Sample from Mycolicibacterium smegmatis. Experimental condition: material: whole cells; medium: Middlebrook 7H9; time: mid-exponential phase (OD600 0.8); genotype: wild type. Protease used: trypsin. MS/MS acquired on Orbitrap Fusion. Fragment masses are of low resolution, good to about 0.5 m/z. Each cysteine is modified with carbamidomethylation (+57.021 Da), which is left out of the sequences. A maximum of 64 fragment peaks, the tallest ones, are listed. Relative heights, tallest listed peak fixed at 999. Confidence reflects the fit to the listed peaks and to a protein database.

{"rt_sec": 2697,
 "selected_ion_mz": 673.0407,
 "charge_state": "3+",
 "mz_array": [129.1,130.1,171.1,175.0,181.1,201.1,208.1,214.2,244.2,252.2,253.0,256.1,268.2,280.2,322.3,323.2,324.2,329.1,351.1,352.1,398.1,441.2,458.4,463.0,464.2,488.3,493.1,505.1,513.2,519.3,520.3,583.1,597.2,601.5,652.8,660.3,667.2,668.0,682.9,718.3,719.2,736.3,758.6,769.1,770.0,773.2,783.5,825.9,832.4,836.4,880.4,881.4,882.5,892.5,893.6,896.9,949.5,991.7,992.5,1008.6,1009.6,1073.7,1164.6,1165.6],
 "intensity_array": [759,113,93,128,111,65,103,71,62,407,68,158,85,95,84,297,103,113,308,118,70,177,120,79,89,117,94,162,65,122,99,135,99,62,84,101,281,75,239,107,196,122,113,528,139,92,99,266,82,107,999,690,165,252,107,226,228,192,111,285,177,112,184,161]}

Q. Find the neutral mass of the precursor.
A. (m/z − 1.00728) × 3 = 2016.100 Da.

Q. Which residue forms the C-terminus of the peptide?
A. Arginine (R).

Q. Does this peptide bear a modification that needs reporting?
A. No, there is none to report.

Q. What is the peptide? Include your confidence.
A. QPAALTATVGVKPTYGTVSR
Conf.: 99%

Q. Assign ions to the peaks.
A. 175.0 = y1+ | 181.1 = y3++ | 208.1 = b2-H2O+ | 244.2 = y2-H2O+ | 351.1 = b4-NH3+ | 464.2 = b5-NH3+ | 505.1 = b11++ or y9++ | 513.2 = y15+++ | 519.3 = y5+ | 583.1 = y11++ | 667.2 = precursor-H2O+++ | 682.9 = y13++ | 718.3 = y14++ | 736.3 = b8-H2O+ | 769.1 = y15++ | 783.5 = y7+ | 825.9 = y16++ | 836.4 = b9-NH3+ | 880.4 = y8+ | 881.4 = y8+ M+1 | 892.5 = b10-H2O+ | 893.6 = b10-H2O+ M+1 | 896.9 = y18++ | 1008.6 = y9+ | 1164.6 = y11+ | 1165.6 = y11+ M+1

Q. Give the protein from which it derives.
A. Glutamyl-tRNA(Gln) amidotransferase subunit A (gatA, I7FB57), residues 184 to 203.

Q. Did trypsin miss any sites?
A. No missed sites.